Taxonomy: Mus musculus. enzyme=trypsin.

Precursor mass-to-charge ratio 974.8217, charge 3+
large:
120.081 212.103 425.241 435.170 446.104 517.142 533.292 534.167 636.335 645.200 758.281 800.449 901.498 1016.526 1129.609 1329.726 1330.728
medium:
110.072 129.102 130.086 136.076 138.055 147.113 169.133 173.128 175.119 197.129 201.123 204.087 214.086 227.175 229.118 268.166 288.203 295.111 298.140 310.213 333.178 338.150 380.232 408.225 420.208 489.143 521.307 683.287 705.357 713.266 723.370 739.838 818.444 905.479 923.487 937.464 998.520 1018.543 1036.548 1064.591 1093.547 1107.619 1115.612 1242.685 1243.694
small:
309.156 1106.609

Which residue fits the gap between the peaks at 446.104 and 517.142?
Gap of 71.038 observed, consistent with residue mass 71.037 for alanine (A).

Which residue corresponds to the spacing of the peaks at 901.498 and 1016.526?
The distance between the peaks is 115.028, which fits the residue mass of aspartate (D), 115.027.

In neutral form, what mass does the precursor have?
2921.443 Da, found by subtracting 1.00728 from the m/z and multiplying the difference by 3.

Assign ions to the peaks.
517.142 b4, 645.200 b5, 800.449 y8, 1129.609 y11, 1016.526 y10, 901.498 y9, 1330.728 y13 M+1, 1329.726 y13, 120.081 imm. F, 758.281 b6, 533.292 y5, 212.103 internal PN, 425.241 internal PVLD, 636.335 internal PNPVLD, 446.104 b3, 521.307 internal PNPVL, 408.225 internal PNPV, 129.102 y1-H2O, 420.208 y4, 169.133 internal PV-CO, 201.123 internal SI, 147.113 y1, 1243.694 y12 M+1, 197.129 internal PV, 173.128 internal SI-CO, 489.143 a4, 295.111 b2, 1242.685 y12, 333.178 y3, 310.213 internal PVL, 229.118 internal LD, 130.086 y1-NH3, 227.175 internal II, 268.166 internal PGI, 998.520 y10-H2O, 309.156 internal PNP

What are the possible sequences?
{"FM(ox)C(triox)AQLPNPVLDSISIIDTPGILSGEK": "fairly confident, 90%"}